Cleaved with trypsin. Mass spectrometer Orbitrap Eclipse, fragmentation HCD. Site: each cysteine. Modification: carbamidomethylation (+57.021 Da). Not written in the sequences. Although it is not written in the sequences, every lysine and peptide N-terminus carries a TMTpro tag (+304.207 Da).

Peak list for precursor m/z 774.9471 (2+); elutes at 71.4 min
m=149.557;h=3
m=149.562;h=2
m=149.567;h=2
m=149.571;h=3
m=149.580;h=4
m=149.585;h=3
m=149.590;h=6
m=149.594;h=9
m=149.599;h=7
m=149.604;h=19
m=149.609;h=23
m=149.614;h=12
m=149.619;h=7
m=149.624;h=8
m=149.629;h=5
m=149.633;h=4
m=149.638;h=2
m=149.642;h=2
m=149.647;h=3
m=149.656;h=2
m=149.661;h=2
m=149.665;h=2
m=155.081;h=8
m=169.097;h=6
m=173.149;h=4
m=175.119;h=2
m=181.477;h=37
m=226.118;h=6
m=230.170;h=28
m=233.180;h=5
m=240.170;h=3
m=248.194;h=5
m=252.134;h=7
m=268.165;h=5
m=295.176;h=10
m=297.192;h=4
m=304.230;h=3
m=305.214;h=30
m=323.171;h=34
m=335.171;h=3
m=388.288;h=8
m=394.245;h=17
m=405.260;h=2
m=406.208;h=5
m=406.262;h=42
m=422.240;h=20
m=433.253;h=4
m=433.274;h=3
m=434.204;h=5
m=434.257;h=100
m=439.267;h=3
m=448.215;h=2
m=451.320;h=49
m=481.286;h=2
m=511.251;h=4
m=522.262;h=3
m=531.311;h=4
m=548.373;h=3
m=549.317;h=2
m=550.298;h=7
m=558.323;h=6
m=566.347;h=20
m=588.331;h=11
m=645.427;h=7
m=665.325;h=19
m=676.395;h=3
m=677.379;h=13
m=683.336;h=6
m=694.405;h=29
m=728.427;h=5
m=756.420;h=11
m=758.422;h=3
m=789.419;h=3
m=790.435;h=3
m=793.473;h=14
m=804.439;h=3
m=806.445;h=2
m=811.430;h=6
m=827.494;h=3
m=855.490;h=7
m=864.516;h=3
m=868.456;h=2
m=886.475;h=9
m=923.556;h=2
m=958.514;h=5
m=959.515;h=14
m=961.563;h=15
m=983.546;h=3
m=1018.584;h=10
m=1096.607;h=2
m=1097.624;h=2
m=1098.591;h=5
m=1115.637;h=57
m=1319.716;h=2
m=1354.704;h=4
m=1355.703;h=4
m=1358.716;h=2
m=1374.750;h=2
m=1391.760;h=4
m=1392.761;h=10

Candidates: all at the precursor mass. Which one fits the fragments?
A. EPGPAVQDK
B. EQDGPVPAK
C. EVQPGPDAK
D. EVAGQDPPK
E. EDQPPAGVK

A
Matched b and y fragment ions: 16 for A, 5 for B, 6 for C, 7 for D and 5 for E.

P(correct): 0.99
Peaks accounted for:
434.257 → b1
1115.637 → y8
451.320 → y1
406.262 → a1
323.171 → PGPA internal
305.214 → cleaved tag
694.405 → y3
422.240 → PGPAV internal
566.347 → y2
961.563 → y6
793.473 → y4
677.379 → y3-NH3
588.331 → b3
756.420 → b5
1018.584 → y7
155.081 → PG internal
252.134 → PGP internal
855.490 → b6
550.298 → PGPAVQ internal
169.097 → PA internal
226.118 → GPA internal
558.323 → y8²⁺
268.165 → PAV internal
728.427 → a5
531.311 → b2
511.251 → PAVQD internal
676.395 → y3-H2O
983.546 → b7
827.494 → a6
864.516 → y5
481.286 → y6²⁺
1097.624 → y8-H2O
549.317 → y2-NH3